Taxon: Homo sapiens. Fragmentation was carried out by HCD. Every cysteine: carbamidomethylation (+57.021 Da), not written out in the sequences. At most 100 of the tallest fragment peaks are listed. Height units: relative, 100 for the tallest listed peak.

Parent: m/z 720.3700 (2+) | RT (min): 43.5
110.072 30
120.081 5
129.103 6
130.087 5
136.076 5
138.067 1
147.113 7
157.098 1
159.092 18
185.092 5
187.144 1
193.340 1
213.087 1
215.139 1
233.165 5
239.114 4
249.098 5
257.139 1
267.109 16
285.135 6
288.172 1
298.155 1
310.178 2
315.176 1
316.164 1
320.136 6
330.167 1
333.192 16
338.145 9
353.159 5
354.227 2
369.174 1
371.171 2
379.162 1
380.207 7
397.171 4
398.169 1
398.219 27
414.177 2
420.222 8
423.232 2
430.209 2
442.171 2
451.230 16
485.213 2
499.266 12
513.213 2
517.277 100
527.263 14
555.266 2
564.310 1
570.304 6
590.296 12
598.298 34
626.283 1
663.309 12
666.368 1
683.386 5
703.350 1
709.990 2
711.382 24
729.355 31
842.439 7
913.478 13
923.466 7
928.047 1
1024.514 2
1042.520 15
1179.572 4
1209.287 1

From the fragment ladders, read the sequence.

The precursor at m/z 720.3700, charge 2+, has a neutral mass of 1438.725 Da.

Reading the y ions from the C-terminus, with water plus a proton (19.018) as the start:
y1 147.113: +128.095 = K
y2 333.192: +186.079 = W
y3 420.222: +87.030 = S
y4 517.277: +97.055 = P
y6 729.355: +212.078 = possibly D + P (order not shown)
y7 842.439: +113.084 = L/I
y8 913.478: +71.039 = A
y9 1042.520: +129.042 = E
y10 1179.572: +137.052 = H
Step from the final y ion to the whole peptide (MH+): 260.16 = possibly F + L/I (order not shown)

b ladder as read from the N-terminus, with a proton (1.007) as the base:
b? 398.219: +397.212 = a gap (residues unknown)
b? 527.263: +129.044 = E
b? 598.298: +71.035 = A
b? 711.382: +113.084 = L/I
b? 923.466: +212.084 = possibly D + P (order not shown)

Partial sequence: <260.16>HEAL<212.084>PSWK. Read L as L or I.

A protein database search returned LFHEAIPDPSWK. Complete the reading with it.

LF weighs 260.152, for the gap of 260.16.
PD weighs 212.080, for the gap of 212.084.
The peptide's calculated mass is 1438.725 Da.

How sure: high, 99%
Ions assigned: 110.072 [imm(H)], 120.081 [imm(F)], 129.103 [y1-H2O], 130.087 [y1-NH3], 147.113 [y1], 157.098 [internal PS-CO], 159.092 [imm(W)], 185.092 [internal PS], 213.087 [internal PD], 233.165 [a2], 239.114 [internal HE-CO], 249.098 [internal HE-H2O], 257.139 [internal FH-CO], 267.109 [internal HE], 285.135 [internal FH], 316.164 [y2-NH3], 320.136 [internal HEA-H2O], 333.192 [y2], 338.145 [internal HEA], 353.159 [internal PSW-H2O], 371.171 [internal PSW], 380.207 [b3-H2O], 397.171 [internal PDPS], 398.219 [b3], 414.177 [internal FHE], 420.222 [y3], 451.230 [internal HEAI], 485.213 [internal FHEA], 499.266 [y4-H2O], 517.277 [y4], 527.263 [b4], 570.304 [a5], 590.296 [y10++], 598.298 [b5], 683.386 [a6], 711.382 [b6], 729.355 [y6], 842.439 [y7], 913.478 [y8], 923.466 [b8], 1024.514 [y9-H2O], 1042.520 [y9], 1179.572 [y10]